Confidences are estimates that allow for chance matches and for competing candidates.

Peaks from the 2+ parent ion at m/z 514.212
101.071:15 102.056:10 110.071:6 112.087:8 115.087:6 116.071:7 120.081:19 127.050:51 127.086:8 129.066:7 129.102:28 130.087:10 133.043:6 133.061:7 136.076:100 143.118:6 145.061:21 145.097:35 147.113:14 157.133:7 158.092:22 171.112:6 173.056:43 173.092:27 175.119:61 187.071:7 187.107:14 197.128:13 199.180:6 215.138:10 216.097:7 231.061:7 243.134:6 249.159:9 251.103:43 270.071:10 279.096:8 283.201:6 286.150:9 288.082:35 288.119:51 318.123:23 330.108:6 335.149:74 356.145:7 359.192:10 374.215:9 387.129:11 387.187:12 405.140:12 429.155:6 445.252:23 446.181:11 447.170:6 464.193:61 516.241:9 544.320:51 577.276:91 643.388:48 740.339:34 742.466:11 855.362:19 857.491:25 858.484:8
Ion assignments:
* 175.119 = y(1)
* 335.149 = y(2)
* 464.193 = y(3)
* 577.276 = y(4)
* 740.339 = y(5)
* 855.362 = y(6)
* 173.056 = b(2)
* 288.082 = b(3)
* 158.092 = y(1)-17
* 318.123 = y(2)-17
* 446.181 = y(3)-18
* 447.170 = y(3)-17
* 270.071 = b(3)-18
* 145.061 = a(2)
* 215.138 = internal LE-28
* 231.061 = internal DD
* 243.134 = internal LE
* 251.103 = internal DY-28
* 279.096 = internal DY
* 102.056 = imm E
* 112.087 = imm R-17
* 133.043 = imm C(cam)
* 136.076 = imm Y
Best candidate: GDDYLEC(cam)R
Confidence in the match: very high
Modifications: carbamidomethylation on C7
Intensity explained: 53%
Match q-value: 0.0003

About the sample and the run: The origin of the sample is Phaeodactylum tricornutum. The study provides a reference proteome of the model diatom Phaeodactylum tricornutum under nitrogen shortage. Cells were grown for 7 days in triplicate flasks in nitrogen-rich (10N10P) or nitrate-free (00N10P) artificial seawater medium, and proteomes were compared by label-free quantitative proteomics. Recorded for this sample: strain: Pt1 CCMP2561; material: cells; time: 7 days. Peptides were generated by digestion with trypsin. Note that the data were acquired on Q Exactive HF with HCD fragmentation.